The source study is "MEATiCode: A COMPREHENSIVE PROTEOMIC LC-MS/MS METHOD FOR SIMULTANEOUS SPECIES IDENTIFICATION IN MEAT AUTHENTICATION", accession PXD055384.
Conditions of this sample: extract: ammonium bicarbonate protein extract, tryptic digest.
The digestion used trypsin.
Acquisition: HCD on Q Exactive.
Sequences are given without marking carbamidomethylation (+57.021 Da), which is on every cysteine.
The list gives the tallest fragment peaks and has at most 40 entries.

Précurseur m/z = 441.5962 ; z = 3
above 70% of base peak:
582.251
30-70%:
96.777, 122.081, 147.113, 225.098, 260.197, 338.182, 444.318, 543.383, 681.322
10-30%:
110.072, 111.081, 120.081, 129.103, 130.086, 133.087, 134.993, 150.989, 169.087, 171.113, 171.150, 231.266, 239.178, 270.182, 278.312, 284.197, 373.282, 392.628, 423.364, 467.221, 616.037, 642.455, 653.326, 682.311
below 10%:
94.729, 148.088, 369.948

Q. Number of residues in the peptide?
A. A total of 12 residues.

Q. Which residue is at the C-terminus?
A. Lysine, K.

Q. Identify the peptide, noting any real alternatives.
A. SHLEDVVVALLK [99%]

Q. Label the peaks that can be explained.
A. H immonium = 110.072 | y1-H2O = 129.103 | y1-NH3 = 130.086 | y1 = 147.113 | int VA = 171.113 | b2 = 225.098 | y2 = 260.197 | int VVA = 270.182 | int VAL = 284.197 | b3 = 338.182 | y3 = 373.282 | y4 = 444.318 | b4 = 467.221 | y5 = 543.383 | b5 = 582.251 | y6 = 642.455 | a6 = 653.326 | b6 = 681.322

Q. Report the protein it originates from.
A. Annexin A1 (ANXA1, Q92108, Gallus gallus), residues 97 to 108; it is shared, with other genes numbering 2.

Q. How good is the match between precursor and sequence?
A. The m/z should be 441.5941 in theory, so the error is +4.7 ppm.

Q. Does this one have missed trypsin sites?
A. No, none.